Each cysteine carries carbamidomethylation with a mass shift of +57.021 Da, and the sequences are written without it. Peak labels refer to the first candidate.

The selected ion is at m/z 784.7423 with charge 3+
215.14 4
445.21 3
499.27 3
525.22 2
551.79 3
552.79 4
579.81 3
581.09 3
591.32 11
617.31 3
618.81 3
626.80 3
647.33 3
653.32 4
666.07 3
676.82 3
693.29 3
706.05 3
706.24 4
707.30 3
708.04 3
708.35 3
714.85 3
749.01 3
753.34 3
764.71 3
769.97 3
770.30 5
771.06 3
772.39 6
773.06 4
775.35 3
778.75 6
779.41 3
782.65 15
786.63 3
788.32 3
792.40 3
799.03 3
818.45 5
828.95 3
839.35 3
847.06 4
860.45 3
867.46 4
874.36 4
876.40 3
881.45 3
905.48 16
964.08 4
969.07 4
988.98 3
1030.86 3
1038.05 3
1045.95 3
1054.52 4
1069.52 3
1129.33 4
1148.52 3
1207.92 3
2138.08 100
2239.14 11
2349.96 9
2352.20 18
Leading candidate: unknown

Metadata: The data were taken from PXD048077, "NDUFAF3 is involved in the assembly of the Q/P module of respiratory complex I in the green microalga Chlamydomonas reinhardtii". Species sampled: Chlamydomonas reinhardtii. Experimental condition: material: purified mitochondria; extract: immunoprecipitation eluate. Digestion enzyme: trypsin. Note that the instrument was Q Exactive.